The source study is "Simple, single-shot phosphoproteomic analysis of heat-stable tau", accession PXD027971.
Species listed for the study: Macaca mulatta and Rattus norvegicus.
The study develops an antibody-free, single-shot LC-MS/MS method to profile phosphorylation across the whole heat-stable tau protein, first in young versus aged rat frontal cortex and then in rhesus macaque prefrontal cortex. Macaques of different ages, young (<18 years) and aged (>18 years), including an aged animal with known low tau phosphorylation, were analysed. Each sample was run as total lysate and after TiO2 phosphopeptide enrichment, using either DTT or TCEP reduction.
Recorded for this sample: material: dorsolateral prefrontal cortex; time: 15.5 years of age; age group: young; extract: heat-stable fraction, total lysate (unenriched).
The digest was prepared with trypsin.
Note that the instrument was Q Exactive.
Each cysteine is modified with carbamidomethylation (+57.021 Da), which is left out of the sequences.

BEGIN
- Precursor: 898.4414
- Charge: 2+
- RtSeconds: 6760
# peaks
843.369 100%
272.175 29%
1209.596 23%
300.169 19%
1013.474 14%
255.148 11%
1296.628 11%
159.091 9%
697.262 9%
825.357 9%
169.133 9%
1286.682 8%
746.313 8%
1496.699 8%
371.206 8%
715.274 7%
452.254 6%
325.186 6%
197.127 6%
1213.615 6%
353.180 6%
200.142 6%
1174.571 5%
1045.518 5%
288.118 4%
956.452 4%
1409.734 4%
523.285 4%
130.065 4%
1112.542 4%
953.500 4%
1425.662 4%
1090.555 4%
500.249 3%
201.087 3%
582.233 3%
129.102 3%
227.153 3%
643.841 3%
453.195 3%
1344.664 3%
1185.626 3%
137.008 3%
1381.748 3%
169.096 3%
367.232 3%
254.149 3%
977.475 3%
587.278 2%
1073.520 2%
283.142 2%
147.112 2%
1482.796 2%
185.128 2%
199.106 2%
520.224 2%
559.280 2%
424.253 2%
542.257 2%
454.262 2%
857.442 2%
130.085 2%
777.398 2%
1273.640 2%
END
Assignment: WLAESPVGLPPEEEDK
Confidence in the match: 0.99
Could also be: none
Modifications: none | Elemental formula: C81H122N18O28 | Theoretical neutral mass: 1794.8676 Da | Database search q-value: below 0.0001 | Measured neutral mass: 1794.868 Da
Assignments: y1-H2O = 129.102 | y1-NH3 = 130.085 | y1 = 147.112 | imm. W = 159.091 | internal PV-CO = 169.133 | internal LA = 185.128 | internal PV = 197.127 | internal AE = 201.087 | internal PVG = 254.149 | a2 = 272.175 | internal AES = 288.118 | b2 = 300.169 | internal PVGL = 367.232 | b3 = 371.206 | internal PPEE = 453.195 | b4 = 500.249 | y4 = 520.224 | internal PPEEE = 582.233 | b5 = 587.278 | internal PPEEED = 697.262 | y6 = 746.313 | y7-H2O = 825.357 | y7 = 843.369 | b9 = 953.500 | y8 = 956.452 | y9 = 1013.474 | y10 = 1112.542 | y11 = 1209.596 | y12 = 1296.628 | y13 = 1425.662 | y14 = 1496.699